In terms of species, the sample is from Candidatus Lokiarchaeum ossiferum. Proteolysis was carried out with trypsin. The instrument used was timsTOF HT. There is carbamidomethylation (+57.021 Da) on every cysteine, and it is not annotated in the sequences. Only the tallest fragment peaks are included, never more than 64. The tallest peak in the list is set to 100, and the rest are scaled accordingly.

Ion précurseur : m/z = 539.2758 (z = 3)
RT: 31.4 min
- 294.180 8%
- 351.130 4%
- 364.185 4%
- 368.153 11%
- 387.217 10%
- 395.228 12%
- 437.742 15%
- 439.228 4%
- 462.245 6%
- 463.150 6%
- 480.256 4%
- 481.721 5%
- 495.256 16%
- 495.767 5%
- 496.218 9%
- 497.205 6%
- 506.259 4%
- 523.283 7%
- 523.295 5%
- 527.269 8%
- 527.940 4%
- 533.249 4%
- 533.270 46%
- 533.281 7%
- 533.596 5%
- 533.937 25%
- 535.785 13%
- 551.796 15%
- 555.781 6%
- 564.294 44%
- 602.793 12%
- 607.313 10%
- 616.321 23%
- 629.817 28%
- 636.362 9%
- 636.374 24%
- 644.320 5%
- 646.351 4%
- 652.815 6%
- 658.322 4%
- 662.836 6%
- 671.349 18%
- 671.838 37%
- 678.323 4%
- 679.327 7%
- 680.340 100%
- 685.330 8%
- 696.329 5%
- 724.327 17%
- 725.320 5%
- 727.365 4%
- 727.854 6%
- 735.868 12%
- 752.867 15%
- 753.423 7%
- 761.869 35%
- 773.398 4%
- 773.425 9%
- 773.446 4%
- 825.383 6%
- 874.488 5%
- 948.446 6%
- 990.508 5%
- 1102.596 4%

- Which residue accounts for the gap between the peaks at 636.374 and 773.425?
  The gap comes to 137.051. The residue that fits is histidine (H), residue mass 137.059.

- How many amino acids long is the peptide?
  Length: 13 residues.

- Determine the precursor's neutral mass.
  The calculation (m/z − 1.00728) × 3 returns 1614.806 Da.

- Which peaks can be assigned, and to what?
  294.180 y_2 +FK | 395.228 y_3 +T | 523.283 y_4 +Q | 636.374 y_5 +I | 773.425 y_6 +H | 387.217 y_6^2+ | 874.488 y_7 +T | 437.742 y_7^2+ | 495.256 y_8^2+ +D | 1102.596 y_9 +I | 551.796 y_9^2+ | 616.321 y_10^2+ +E | 680.340 y_11^2+ +Q | 506.259 y_4-NH3 | 607.313 y_10-H2O^2+ | 671.349 y_11-H2O^2+ | 671.838 y_11-NH3^2+ | 735.868 y_12-NH3^2+ | 368.153 b_3-NH3 | 496.218 b_4-H2O | 497.205 b_4-NH3 | 724.327 b_6-H2O | 725.320 b_6-NH3 | 825.383 b_7-H2O | 481.721 b_8-H2O^2+ | 602.793 b_10-NH3^2+ | 652.815 b_11-H2O^2+ | 533.270 p-H2O^3+ | 533.596 p-NH3^3+ | 480.256 internal THIQ

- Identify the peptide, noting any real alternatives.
  QQQEIDTHIQTFK
Certainty: 0.99

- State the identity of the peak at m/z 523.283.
  m/z 523.283: y_4, the last 4 residues (QTFK), charge 1+.

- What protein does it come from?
  Transcription regulator TrmB N-terminal domain-containing protein (NEF87_001274, A0ABY6HQY6), residues 789 to 801.

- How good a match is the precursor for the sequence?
  The mass error is +3.3 ppm, as the calculated m/z is 539.2740.

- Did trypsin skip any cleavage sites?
  Missed sites: 0.